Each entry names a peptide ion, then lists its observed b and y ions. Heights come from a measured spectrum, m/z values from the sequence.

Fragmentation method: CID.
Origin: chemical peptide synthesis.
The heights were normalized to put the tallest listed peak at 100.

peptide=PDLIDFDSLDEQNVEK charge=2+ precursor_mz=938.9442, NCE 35
276.155 (int. 3) [y2] | 326.171 (int. 21) [b3] | 375.224 (int. 4) [y3] | 439.255 (int. 15) [b4] | 489.267 (int. 14) [y4] | 531.259 (int. 2) [y9²⁺]
554.282 (int. 38) [b5] | 588.773 (int. 5) [y10²⁺] | 617.325 (int. 15) [y5] | 662.307 (int. 2) [y11²⁺] | 701.350 (int. 18) [b6] | 719.820 (int. 2) [y12²⁺]
746.368 (int. 40) [y6] | 776.362 (int. 4) [y13²⁺] | 816.377 (int. 53) [b7] | 832.904 (int. 8) [y14²⁺] | 861.395 (int. 58) [y7] | 890.418 (int. 2) [y15²⁺]
903.409 (int. 15) [b8] | 974.479 (int. 27) [y8] | 1016.494 (int. 13) [b9] | 1061.511 (int. 78) [y9] | 1131.520 (int. 34) [b10] | 1176.538 (int. 71) [y10]
1260.563 (int. 10) [b11] | 1323.606 (int. 80) [y11] | 1388.622 (int. 10) [b12] | 1438.633 (int. 100) [y12] | 1502.665 (int. 6) [b13] | 1551.717 (int. 22) [y13]
1601.733 (int. 15) [b14] | 1664.801 (int. 5) [y14] | 1730.776 (int. 10) [b15] | 1779.828 (int. 2) [y15]

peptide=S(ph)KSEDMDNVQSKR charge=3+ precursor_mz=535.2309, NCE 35
175.119 (int. 1) [y1] | 296.101 (int. 1) [b2] | 303.214 (int. 2) [y2] | 309.190 (int. 2) [y5²⁺] | 366.212 (int. 34) [y6²⁺] | 383.133 (int. 2) [b3]
390.246 (int. 7) [y3] | 423.725 (int. 2) [y7²⁺] | 437.138 (int. 2) [b7²⁺] | 489.245 (int. 36) [y8²⁺] | 494.160 (int. 8) [b8²⁺] | 512.175 (int. 3) [b4]
518.305 (int. 16) [y4] | 543.694 (int. 1) [b9²⁺] | 546.759 (int. 8) [y9²⁺] | 611.280 (int. 23) [y10²⁺] | 617.373 (int. 2) [y5] | 627.202 (int. 6) [b5]
651.239 (int. 1) [b11²⁺] | 654.796 (int. 100) [y11²⁺] | 715.287 (int. 2) [b12²⁺] | 873.270 (int. 4) [b7] | 987.312 (int. 1) [b8]

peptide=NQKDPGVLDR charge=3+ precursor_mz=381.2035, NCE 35
175.119 (int. 3) [y1] | 202.119 (int. 16) [y3²⁺] | 243.109 (int. 1) [b2] | 251.653 (int. 10) [y4²⁺] | 290.146 (int. 20) [y2] | 292.145 (int. 1) [b5²⁺]
320.656 (int. 5) [b6²⁺] | 328.690 (int. 52) [y6²⁺] | 370.190 (int. 54) [b7²⁺] | 403.230 (int. 100) [y3] | 426.732 (int. 8) [b8²⁺] | 486.231 (int. 13) [b4]
502.298 (int. 10) [y4] | 514.280 (int. 8) [y9²⁺] | 559.320 (int. 2) [y5] | 640.305 (int. 5) [b6] | 739.373 (int. 6) [b7]

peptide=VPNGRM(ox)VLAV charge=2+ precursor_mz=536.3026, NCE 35
189.123 (int. 8) [y2] | 197.128 (int. 7) [b2] | 302.207 (int. 2) [y3] | 336.168 (int. 4) [b6²⁺] | 385.703 (int. 5) [b7²⁺] | 438.242 (int. 2) [y8²⁺]
442.245 (int. 37) [b8²⁺] | 477.763 (int. 100) [b9²⁺] | 486.768 (int. 83) [y9²⁺] | 524.294 (int. 5) [b5] | 548.311 (int. 1) [y5] | 671.329 (int. 5) [b6]
761.434 (int. 3) [y7] | 770.398 (int. 8) [b7] | 875.477 (int. 7) [y8] | 883.482 (int. 21) [b8] | 954.519 (int. 6) [b9] | 972.530 (int. 1) [y9]

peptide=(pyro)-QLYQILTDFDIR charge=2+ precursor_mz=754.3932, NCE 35
288.203 (int. 17) [y2] | 383.690 (int. 4) [y6²⁺] | 388.187 (int. 13) [b3] | 403.230 (int. 25) [y3] | 440.232 (int. 7) [y7²⁺] | 496.774 (int. 5) [y8²⁺]
516.245 (int. 24) [b4] | 550.298 (int. 30) [y4] | 560.803 (int. 10) [y9²⁺] | 629.329 (int. 70) [b5] | 642.335 (int. 16) [y10²⁺] | 665.325 (int. 55) [y5]
698.877 (int. 100) [y11²⁺] | 742.413 (int. 54) [b6] | 766.373 (int. 85) [y6] | 843.461 (int. 36) [b7] | 879.457 (int. 81) [y7] | 958.488 (int. 8) [b8]
992.541 (int. 21) [y8] | 1105.556 (int. 13) [b9] | 1120.600 (int. 4) [y9] | 1220.583 (int. 4) [b10] | 1333.667 (int. 24) [b11] | 1396.747 (int. 3) [y11]

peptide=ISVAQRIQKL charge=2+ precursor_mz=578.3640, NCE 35
201.123 (int. 9) [b2] | 260.197 (int. 20) [y2] | 300.192 (int. 3) [b3] | 329.224 (int. 2) [y5²⁺] | 371.229 (int. 12) [b4] | 384.740 (int. 2) [b7²⁺]
388.255 (int. 4) [y3] | 393.253 (int. 3) [y6²⁺] | 428.772 (int. 13) [y7²⁺] | 448.769 (int. 6) [b8²⁺] | 478.306 (int. 45) [y8²⁺] | 499.287 (int. 7) [b5]
501.340 (int. 6) [y4] | 512.817 (int. 59) [b9²⁺] | 521.822 (int. 100) [y9²⁺] | 655.389 (int. 19) [b6] | 657.441 (int. 15) [y5] | 768.473 (int. 33) [b7]
785.499 (int. 16) [y6] | 856.536 (int. 32) [y7] | 896.531 (int. 68) [b8] | 955.605 (int. 10) [y8] | 1024.626 (int. 3) [b9] | 1042.637 (int. 4) [y9]

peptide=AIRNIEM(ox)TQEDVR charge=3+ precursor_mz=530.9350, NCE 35
175.119 (int. 5) [y1] | 185.128 (int. 3) [b2] | 274.187 (int. 100) [y2] | 323.661 (int. 4) [y5²⁺] | 341.230 (int. 6) [b3] | 349.203 (int. 13) [b6²⁺]
374.185 (int. 10) [y6²⁺] | 389.214 (int. 18) [y3] | 422.721 (int. 24) [b7²⁺] | 447.703 (int. 23) [y7²⁺] | 455.272 (int. 5) [b4] | 473.245 (int. 21) [b8²⁺]
512.224 (int. 6) [y8²⁺] | 518.257 (int. 65) [y4] | 537.274 (int. 21) [b9²⁺] | 568.357 (int. 19) [b5] | 601.795 (int. 27) [b10²⁺] | 625.788 (int. 3) [y10²⁺]
646.315 (int. 21) [y5] | 659.309 (int. 44) [b11²⁺] | 697.399 (int. 37) [b6] | 703.838 (int. 23) [y11²⁺] | 708.843 (int. 9) [b12²⁺] | 747.363 (int. 24) [y6]
844.435 (int. 13) [b7] | 894.399 (int. 8) [y7] | 945.482 (int. 4) [b8]

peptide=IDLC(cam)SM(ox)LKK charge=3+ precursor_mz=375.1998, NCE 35
229.118 (int. 16) [b2] | 311.683 (int. 2) [y5²⁺] | 391.699 (int. 9) [y6²⁺] | 448.241 (int. 74) [y7²⁺] | 505.754 (int. 100) [y8²⁺] | 622.359 (int. 1) [y5]

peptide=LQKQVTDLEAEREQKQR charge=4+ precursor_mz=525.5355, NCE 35
175.119 (int. 6) [y1] | 242.150 (int. 11) [b2] | 280.169 (int. 2) [y4²⁺] | 282.163 (int. 4) [y6³⁺] | 299.190 (int. 2) [b5²⁺] | 303.178 (int. 3) [y2]
348.856 (int. 3) [y8³⁺] | 349.713 (int. 3) [b6²⁺] | 370.245 (int. 3) [b3] | 391.871 (int. 3) [y9³⁺] | 407.227 (int. 10) [b7²⁺] | 422.741 (int. 14) [y6²⁺]
429.565 (int. 34) [y10³⁺] | 431.272 (int. 1) [y3] | 463.769 (int. 6) [b8²⁺] | 467.908 (int. 13) [y11³⁺] | 471.256 (int. 2) [b12³⁺] | 487.262 (int. 25) [y7²⁺]
498.303 (int. 12) [b4] | 501.590 (int. 23) [y12³⁺] | 514.270 (int. 20) [b13³⁺] | 534.613 (int. 1) [y13³⁺] | 556.957 (int. 2) [b14³⁺] | 559.331 (int. 3) [y4]
577.299 (int. 3) [y14³⁺] | 587.302 (int. 87) [y9²⁺] | 597.372 (int. 6) [b5] | 599.655 (int. 3) [b15³⁺] | 619.997 (int. 100) [y15³⁺] | 628.330 (int. 4) [b11²⁺]
642.341 (int. 1) [b16³⁺] | 643.844 (int. 24) [y10²⁺] | 662.684 (int. 13) [y16³⁺] | 688.374 (int. 5) [y5] | 698.420 (int. 7) [b6] | 701.358 (int. 47) [y11²⁺]
706.381 (int. 1) [b12²⁺] | 751.882 (int. 29) [y12²⁺] | 770.902 (int. 5) [b13²⁺] | 801.416 (int. 5) [y13²⁺] | 813.446 (int. 9) [b7] | 865.445 (int. 11) [y14²⁺]
926.531 (int. 2) [b8]

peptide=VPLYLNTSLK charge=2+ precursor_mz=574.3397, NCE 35
197.128 (int. 3) [b2] | 310.213 (int. 3) [b3] | 473.276 (int. 4) [b4] | 476.279 (int. 4) [y8²⁺] | 524.805 (int. 100) [y9²⁺] | 562.320 (int. 6) [y5]
675.404 (int. 16) [y6] | 838.467 (int. 25) [y7] | 951.551 (int. 22) [y8] | 1048.604 (int. 5) [y9]